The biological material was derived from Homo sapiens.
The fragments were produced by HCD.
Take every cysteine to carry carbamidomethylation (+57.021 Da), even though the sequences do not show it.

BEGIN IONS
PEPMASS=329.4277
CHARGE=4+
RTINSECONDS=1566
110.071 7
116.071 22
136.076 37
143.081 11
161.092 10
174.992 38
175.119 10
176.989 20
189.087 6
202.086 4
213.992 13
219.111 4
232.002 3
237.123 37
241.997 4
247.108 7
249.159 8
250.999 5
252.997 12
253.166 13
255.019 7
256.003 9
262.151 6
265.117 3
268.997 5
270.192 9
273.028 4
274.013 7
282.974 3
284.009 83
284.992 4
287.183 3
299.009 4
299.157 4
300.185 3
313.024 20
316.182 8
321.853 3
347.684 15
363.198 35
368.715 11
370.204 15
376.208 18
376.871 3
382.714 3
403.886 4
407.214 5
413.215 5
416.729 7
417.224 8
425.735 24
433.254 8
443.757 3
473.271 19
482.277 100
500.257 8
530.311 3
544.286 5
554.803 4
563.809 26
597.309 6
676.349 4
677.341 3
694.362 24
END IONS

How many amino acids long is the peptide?
11 residues long.

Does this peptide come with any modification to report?
No, none.

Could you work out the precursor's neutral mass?
The neutral mass is 1313.682 Da, from (m/z − 1.00728) × 4.

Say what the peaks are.
110.071 imm. H, 136.076 imm. Y, 161.092 a2, 175.119 y1, 189.087 b2, 237.123 internal-TY-CO, 247.108 internal-TY-H2O, 262.151 y2, 265.117 internal-TY, 270.192 internal-LR, 299.157 y5^2, 321.853 y8^3, 347.684 y6^2, 363.198 y3, 376.208 y9^3, 416.729 y7-H2O^2, 417.224 y7-NH3^2, 425.735 y7^2, 433.254 internal-YLR, 473.271 y8-H2O^2, 482.277 y8^2, 500.257 y4, 530.311 internal-YLRP, 554.803 y9-H2O^2, 563.809 y9^2, 597.309 y5, 676.349 y6-H2O, 677.341 y6-NH3, 694.362 y6

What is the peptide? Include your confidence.
STYLRPPHTSR, probability 99%